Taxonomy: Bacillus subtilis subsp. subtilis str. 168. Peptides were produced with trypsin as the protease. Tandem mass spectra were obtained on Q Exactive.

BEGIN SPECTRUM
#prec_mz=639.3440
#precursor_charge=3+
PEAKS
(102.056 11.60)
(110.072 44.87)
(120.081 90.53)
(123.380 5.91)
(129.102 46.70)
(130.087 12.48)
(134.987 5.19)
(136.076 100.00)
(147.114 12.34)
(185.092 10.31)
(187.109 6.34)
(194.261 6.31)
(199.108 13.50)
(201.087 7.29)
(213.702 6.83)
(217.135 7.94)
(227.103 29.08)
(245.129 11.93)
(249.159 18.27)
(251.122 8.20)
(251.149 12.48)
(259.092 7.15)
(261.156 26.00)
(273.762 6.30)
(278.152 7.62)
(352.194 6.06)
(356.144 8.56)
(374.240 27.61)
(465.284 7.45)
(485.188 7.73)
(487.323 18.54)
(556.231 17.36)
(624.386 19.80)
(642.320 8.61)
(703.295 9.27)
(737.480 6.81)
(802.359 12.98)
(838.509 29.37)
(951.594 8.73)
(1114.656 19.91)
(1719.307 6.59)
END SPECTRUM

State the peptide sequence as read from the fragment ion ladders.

Since the precursor at m/z 639.3440 has charge 3+, its neutral mass is 1915.010 Da.

In the y series, reading runs from the C-terminus and begins at water plus a proton (19.018):
y1 147.114: +128.096 = K
y? 261.156: +114.042 = tentatively N, or G + G
y? 374.240: +113.084 = L/I
y? 487.323: +113.083 = L/I
y? 624.386: +137.063 = H
y? 737.480: +113.094 = L/I
y? 838.509: +101.029 = T
y? 951.594: +113.085 = L/I
y? 1114.656: +163.062 = Y
Remainder from the last y ion to MH+: 801.36 = an unread stretch

b-ion ladder, read starting at the N-terminus, from a single proton (1.007):
b2 245.129: +244.122 = a mass that would fit F + P, or L/I + M
b? 703.295: +458.166 = an unread stretch
b? 802.359: +99.064 = V

Combined: {244.122}{458.166}VYLTLHLL{114.042}K. These steps give only the mass of each gap. Each L may be isoleucine.

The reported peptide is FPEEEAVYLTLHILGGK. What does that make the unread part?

244.122 Da is FP, whose residues add up to 244.121.
458.166 Da is EEEA, whose residues add up to 458.165.
114.042 Da is GG, whose residues add up to 114.043.
Calculated mass 1915.009 Da; observed 1915.010 Da.

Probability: 99%
Fragment ions: 147.114 [y1+ +K]; 261.156 [y3+ +GG]; 374.240 [y4+ +L]; 487.323 [y5+ +I]; 624.386 [y6+ +H]; 737.480 [y7+ +L]; 838.509 [y8+ +T]; 951.594 [y9+ +L]; 1114.656 [y10+ +Y]; 245.129 [b2+ +FP]; 703.295 [b6+]; 802.359 [b7+ +V]; 129.102 [y1-H2O+]; 130.087 [y1-NH3+]; 187.109 [y2-NH3+]; 217.135 [a2+]; 199.108 [int(PE-CO)]; 201.087 [int(EA)]; 227.103 [int(PE)]; 251.149 [int(LH)]; 259.092 [int(EE)]; 356.144 [int(PEE)]; 465.284 [int(LTLH)]; 485.188 [int(PEEE)]; 102.056 [immonium E]; 110.072 [immonium H]; 120.081 [immonium F]; 136.076 [immonium Y]